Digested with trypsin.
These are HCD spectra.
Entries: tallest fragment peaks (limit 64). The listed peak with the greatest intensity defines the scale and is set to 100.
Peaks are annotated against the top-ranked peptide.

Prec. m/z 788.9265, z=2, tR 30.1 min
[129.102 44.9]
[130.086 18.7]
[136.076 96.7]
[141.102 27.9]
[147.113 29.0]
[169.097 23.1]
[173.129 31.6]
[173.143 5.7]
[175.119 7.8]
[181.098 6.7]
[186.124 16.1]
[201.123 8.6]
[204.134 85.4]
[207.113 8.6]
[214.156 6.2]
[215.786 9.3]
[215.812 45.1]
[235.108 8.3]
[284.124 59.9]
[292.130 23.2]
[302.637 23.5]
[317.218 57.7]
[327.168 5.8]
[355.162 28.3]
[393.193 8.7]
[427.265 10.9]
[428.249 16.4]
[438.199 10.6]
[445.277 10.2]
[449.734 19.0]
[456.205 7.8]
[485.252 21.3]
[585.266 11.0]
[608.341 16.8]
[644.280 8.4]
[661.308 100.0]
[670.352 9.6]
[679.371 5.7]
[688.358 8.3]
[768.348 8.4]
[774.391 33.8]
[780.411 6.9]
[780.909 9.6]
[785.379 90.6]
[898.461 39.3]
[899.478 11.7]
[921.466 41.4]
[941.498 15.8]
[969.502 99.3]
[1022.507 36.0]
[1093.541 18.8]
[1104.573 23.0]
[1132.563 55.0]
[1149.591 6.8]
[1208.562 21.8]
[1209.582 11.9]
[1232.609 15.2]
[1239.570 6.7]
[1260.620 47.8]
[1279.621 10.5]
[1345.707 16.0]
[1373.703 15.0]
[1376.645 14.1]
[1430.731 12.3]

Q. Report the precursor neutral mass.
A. Multiplying (m/z − 1.00728) by 2 gives a neutral mass of 1575.838 Da.

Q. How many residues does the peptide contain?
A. Residue count: 14.

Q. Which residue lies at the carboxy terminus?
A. K = lysine.

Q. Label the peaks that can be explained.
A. y1-H2O = 129.10 | y1-NH3 = 130.09 | imm Y = 136.08 | y1 = 147.11 | y2-H2O = 186.12 | y2 = 204.13 | internal-AY-CO = 207.11 | internal-AY = 235.11 | internal-YQ = 292.13 | y3 = 317.22 | b7²⁺ = 393.19 | y4-H2O = 427.27 | y4-NH3 = 428.25 | y4 = 445.28 | b8²⁺ = 449.73 | b9²⁺ = 485.25 | y5 = 608.34 | b6 = 670.35 | y6 = 679.37 | b7-NH3 = 768.35 | p-NH3²⁺ = 780.41 | p-NH3²⁺ isotope = 780.91 | b7 = 785.38 | b8 = 898.46 | a9 = 941.50 | b9 = 969.50 | a10 = 1104.57 | b10 = 1132.56 | b11 = 1260.62 | a12 = 1345.71 | b12 = 1373.70 | b13 = 1430.73

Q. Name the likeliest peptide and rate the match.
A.
1. RIEAAEDIAYQLGK 0.90
Looks chimeric with: TVPADATFLPQTC[+57.0215]R (2+), giving y1 = 175.12 | b2 = 201.12 | y5 = 661.31 | y6 = 774.39 | y7 = 921.47 | y8 = 1022.51 | y9 = 1093.54